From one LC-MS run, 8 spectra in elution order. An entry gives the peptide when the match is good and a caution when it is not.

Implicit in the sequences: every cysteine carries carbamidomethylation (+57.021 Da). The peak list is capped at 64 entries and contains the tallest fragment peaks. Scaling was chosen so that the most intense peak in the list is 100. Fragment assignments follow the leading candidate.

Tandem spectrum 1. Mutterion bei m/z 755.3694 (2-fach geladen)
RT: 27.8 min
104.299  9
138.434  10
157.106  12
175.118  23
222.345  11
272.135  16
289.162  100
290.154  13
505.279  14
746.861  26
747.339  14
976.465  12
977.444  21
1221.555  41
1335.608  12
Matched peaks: 175.118 [y1 +R]; 289.162 [y2 +N]; 977.444 [y9]; 1221.555 [b11]; 1335.608 [b12 +N]; 157.106 [y1-H2O]; 272.135 [y2-NH3]; 746.861 [parent-NH3^2]
Best hit: RNYVPGQHGPN[Deamidated]NR [65%]

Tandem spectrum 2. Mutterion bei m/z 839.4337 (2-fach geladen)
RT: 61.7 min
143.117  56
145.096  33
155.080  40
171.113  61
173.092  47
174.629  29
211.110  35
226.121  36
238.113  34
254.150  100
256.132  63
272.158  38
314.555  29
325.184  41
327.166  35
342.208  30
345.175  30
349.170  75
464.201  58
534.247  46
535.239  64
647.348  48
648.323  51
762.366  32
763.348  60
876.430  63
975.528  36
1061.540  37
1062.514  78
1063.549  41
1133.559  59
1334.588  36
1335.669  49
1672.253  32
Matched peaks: 349.170 [y3 +SDK]; 464.201 [y4 +N[Deamidated]]; 535.239 [y5 +A]; 648.323 [y6 +I]; 763.348 [y7 +D]; 876.430 [y8 +L]; 1062.514 [y10 +SV]; 1133.559 [y11 +A]; 1335.669 [y13 +TT]; 171.113 [b2 +VA]; 272.158 [b3 +T]; 254.150 [b3-H2O]; 325.184 [b4-H2O]; 143.117 [a2]; 145.096 [internal AT-CO]; 173.092 [internal AT]; 345.175 [internal ATAT]
Best hit: VATATTASVLDIAN[Deamidated]SDK [98%]
Calculated monoisotopic mass: 1676.8469 Da | Share of listed intensity explained: 60% | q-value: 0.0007 | Order not shown by the fragments: V1-A2, S8-V9, S15-K17

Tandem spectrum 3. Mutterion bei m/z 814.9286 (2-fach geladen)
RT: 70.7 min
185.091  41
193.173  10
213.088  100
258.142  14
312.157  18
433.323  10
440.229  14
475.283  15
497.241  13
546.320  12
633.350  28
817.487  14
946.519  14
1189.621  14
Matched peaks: 475.283 [y4]; 546.320 [y5 +A]; 633.350 [y6 +S]; 817.487 [y8 +AL]; 946.519 [y9 +E]; 1189.621 [y12 +GSV]; 213.088 [b2 +[Delta:H(2)C(2)]-AD]; 312.157 [b3 +V]; 497.241 [b5 +QG]; 258.142 [y2-NH3]; 185.091 [a2]
Best hit: [Delta:H(2)C(2)]-ADVQGSVEALSASLQK [85%]
Calculated monoisotopic mass: 1627.8417 Da | Share of listed intensity explained: 89% | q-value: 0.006 | Order not shown by the fragments: A1-D2, S6-V7, A9-L10, S13-K16

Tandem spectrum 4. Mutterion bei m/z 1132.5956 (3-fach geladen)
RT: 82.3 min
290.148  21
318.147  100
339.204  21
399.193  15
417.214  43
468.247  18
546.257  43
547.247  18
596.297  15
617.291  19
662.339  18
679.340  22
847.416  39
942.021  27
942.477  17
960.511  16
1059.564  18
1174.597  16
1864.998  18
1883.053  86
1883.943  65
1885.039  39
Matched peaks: 662.339 [y7]; 847.416 [y9 +GQ]; 960.511 [y10 +I]; 1059.564 [y11 +V]; 1174.597 [y12 +D]; 1883.053 [y19]; 942.021 [y19^2]; 318.147 [b3 +[Acetyl]-AGF]; 417.214 [b4 +V]; 546.257 [b5 +E]; 617.291 [b6 +A]; 1864.998 [y19-H2O]; 290.148 [a3]; 339.204 [internal PIQ]; 468.247 [internal PIQE]
Best hit: [Acetyl]-AGFVEASPIQEQTIPLALEGKDVIGQAQTGTGK [40%]

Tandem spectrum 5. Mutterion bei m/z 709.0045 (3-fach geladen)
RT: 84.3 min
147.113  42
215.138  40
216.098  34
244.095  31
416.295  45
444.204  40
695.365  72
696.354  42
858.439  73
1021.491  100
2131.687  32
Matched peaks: 147.113 [y1 +K]; 695.365 [y6]; 858.439 [y7 +Y]; 1021.491 [y8 +Y]; 444.204 [b4]; 215.138 [internal IT]; 216.098 [internal TN]
Best hit: VTNEITNAMEYYNSSFLK selected as M+1 [90%]
Calculated monoisotopic mass: 2122.9881 Da | Share of listed intensity explained: 73% | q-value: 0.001 | Order not shown by the fragments: V1-E4, I5-E10, N13-L17

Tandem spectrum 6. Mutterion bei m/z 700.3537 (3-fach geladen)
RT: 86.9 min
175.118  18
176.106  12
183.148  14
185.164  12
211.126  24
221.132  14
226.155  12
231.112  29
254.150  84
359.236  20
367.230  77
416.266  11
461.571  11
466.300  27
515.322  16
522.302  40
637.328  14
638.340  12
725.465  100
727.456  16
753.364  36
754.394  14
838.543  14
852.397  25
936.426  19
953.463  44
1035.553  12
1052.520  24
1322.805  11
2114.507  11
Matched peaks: 175.118 [y1 +R]; 359.236 [y3 +LA]; 522.302 [y4 +Y]; 637.328 [y5 +D]; 953.463 [y8 +TNT]; 1052.520 [y9 +V]; 254.150 [b2 +[Delta:H(2)C(2)]-VQ]; 367.230 [b3 +L]; 466.300 [b4 +V]; 638.340 [b6 +GD]; 753.364 [b7 +D]; 936.426 [y8-NH3]; 226.155 [a2]
Best hit: [Delta:H(2)C(2)]-VQLVGDDFFVTNTDYLAR [90%]
Calculated monoisotopic mass: 2098.0371 Da | Share of listed intensity explained: 55% | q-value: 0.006 | Order not shown by the fragments: V1-Q2, G5-D6, T11-T13, L16-A17

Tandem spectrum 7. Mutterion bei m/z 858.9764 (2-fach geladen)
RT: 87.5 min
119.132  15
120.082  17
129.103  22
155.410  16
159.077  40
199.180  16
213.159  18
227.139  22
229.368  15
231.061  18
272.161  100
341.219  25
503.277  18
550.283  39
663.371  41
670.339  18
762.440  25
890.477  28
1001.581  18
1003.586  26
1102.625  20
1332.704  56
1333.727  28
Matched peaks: 550.283 [y5]; 663.371 [y6 +L]; 762.440 [y7 +V]; 890.477 [y8 +Q]; 1003.586 [y9 +L]; 1102.625 [y10 +V]; 1332.704 [y12 +N[Deamidated]D]; 159.077 [b2 +TG]; 272.161 [b3 +L]; 129.103 [y1-H2O]; 213.159 [internal VL]; 231.061 [internal N[Deamidated]D]; 341.219 [internal VLQ]
Best hit: TGLLN[Deamidated]DVLQVLSNTTK [90%]
Calculated monoisotopic mass: 1715.9305 Da | Share of listed intensity explained: 72% | Order not shown by the fragments: T1-G2, N5-D6, S12-K16

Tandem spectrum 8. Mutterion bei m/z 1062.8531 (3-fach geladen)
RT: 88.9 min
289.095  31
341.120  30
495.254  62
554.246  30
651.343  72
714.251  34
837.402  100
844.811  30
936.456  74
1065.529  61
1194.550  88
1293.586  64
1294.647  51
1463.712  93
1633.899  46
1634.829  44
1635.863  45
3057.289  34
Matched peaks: 495.254 [y4]; 651.343 [y6 +GV]; 837.402 [y8 +GE]; 936.456 [y9 +V]; 1065.529 [y10 +E]; 1194.550 [y11 +E]; 1463.712 [y14 +GIV]; 289.095 [internal CQ]
Best hit: GDVPTCQSGTILGHEGIGIVEEVGEGVSNFK selected as M+1 [60%]

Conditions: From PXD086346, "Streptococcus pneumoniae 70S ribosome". Derived from Streptococcus pneumoniae TIGR4. The study checks for ribosomal protein bL27 and its N-terminal processing in purified 70S ribosomes of Streptococcus pneumoniae. Ribosomes from wild-type TIGR4 are compared with those from a TIGR4 mutant lacking the Prp protease, one run each. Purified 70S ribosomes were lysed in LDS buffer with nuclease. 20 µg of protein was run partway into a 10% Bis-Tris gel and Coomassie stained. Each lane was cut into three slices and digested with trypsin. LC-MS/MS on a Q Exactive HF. Experimental condition: strain: TIGR4; material: purified 70S ribosome; extract: in-gel trypsin digest, three gel slices. Digested with trypsin. MS instrument: Q Exactive HF.